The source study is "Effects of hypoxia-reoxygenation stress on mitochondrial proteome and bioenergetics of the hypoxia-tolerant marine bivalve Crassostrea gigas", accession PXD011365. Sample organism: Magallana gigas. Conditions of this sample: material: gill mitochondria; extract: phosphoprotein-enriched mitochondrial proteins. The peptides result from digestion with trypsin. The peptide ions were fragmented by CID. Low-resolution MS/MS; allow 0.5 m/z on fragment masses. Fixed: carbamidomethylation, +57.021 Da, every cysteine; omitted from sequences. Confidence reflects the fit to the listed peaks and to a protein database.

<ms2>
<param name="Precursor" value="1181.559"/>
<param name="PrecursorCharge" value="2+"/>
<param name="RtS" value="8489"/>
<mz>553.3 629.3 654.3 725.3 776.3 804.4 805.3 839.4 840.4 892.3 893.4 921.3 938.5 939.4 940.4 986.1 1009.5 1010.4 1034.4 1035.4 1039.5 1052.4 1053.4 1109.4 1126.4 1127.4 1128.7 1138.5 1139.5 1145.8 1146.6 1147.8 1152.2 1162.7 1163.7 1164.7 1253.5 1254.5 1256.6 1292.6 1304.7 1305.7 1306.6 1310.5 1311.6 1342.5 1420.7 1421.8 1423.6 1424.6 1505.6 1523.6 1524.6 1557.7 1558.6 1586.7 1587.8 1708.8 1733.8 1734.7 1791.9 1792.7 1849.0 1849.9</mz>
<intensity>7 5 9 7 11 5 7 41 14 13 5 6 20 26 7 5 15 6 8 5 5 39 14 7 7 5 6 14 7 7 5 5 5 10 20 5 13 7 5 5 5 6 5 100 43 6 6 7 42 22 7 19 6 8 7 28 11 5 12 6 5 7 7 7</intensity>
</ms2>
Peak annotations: y5 (553.3), y6 +T (654.3), y7 +A (725.3), y8 +N (839.4), y9 +V (938.5), y10 +A (1009.5), y11 +E (1138.5), y12 +D (1253.5), y13 +G (1310.5), y14 +I (1423.6), y15 +Y (1586.7), y16 +F (1733.8), b6 (629.3), b7 +F (776.3), b8 +Y (939.4), b9 +I (1052.4), b10 +G (1109.4), b13 +DEA (1424.6), b14 +V (1523.6), b16 +NA (1708.8), y13-H2O (1292.6), b8-H2O (921.3), b9-H2O (1034.4), b14-H2O (1505.6), b17-H2O (1791.9), b17-NH3 (1792.7), y8 iso1 (840.4), b8 iso1 (940.4), y10 iso1 (1010.4), b9 iso1 (1053.4), y11 iso1 (1139.5), y12 iso1 (1254.5), y13 iso1 (1311.6), b14 iso1 (1524.6), y15 iso1 (1587.8), y16 iso1 (1734.7)
Sequence: GVEDLDFYIGDEAVNATGYSVK
Probability: 99%
Modified residues: none
Molecular formula: C105H156N24O38
Cleavages seen: 12 of 21
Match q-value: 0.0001
Precursor neutral mass: 2361.103 Da